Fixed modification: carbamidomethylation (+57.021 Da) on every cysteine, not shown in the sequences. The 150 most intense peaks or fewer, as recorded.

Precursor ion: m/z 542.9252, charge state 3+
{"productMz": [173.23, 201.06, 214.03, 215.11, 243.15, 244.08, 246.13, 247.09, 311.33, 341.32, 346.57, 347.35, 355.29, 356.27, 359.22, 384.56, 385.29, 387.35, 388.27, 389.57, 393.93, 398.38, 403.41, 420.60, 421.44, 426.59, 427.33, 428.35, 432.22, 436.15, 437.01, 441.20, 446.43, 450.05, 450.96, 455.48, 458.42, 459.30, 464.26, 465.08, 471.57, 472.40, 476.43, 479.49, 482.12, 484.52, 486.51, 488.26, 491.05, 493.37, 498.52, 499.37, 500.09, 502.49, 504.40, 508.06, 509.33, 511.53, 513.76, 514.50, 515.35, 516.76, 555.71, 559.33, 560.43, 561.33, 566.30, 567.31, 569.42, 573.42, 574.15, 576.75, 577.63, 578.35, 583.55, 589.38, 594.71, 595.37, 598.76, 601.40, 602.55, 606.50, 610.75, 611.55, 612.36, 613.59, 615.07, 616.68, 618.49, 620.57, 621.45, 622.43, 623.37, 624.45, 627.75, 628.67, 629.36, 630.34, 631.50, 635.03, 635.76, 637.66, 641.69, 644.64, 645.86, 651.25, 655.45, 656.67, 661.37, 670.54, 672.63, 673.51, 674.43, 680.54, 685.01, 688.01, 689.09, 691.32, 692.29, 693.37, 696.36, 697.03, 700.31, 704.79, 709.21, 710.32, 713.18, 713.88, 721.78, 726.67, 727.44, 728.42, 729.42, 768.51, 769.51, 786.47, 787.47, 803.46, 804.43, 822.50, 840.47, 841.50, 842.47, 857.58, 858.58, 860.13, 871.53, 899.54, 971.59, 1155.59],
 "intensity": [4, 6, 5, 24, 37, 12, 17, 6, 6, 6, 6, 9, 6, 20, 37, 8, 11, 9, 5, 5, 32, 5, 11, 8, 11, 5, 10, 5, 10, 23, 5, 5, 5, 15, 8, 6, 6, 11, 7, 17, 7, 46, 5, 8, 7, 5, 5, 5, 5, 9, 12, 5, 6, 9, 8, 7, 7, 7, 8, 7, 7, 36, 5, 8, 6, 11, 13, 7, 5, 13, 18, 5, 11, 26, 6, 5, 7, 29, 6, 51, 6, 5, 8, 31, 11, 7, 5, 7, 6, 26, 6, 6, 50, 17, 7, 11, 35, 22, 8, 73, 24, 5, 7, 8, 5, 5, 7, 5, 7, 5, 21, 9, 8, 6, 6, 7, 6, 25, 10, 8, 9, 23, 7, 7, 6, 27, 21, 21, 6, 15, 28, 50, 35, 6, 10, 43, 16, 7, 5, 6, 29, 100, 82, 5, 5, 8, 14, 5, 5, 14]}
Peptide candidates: {"FSSCIDMGQELLAR": "secure, 99%"}
Mods: only the fixed ones; Formula: C68H111N19O23S2; Calculated monoisotopic mass: 1625.7542 Da; Mass error: -0.2 ppm; Intensity explained: 28%; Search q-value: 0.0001; Taxon: Mus musculus
Peak labels: 246.13 y2, 359.22 y3, 472.40 y4, 601.40 y5, 729.42 y6, 786.47 y7, 393.93 y7++, 459.30 y8++, 516.76 y9++, 573.42 y10++, 697.03 y12++, 482.12 b4, 595.37 b5, 710.32 b6, 421.44 b7++, 1155.59 b10, 578.35 b10++, 635.03 b11++, 691.32 b12++, 602.55 y5 13C, 787.47 y7 13C

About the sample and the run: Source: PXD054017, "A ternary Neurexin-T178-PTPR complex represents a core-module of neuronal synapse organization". The study covers Mus musculus and Rattus norvegicus. Experimental condition: material: brain membrane fraction; treatment: control IgG affinity purification; method: Orbitrap Elite, CID top10. Proteins were proteolysed with trypsin. Spectra were acquired by CID fragmentation. MS2 resolution: low (0.5 m/z tolerance).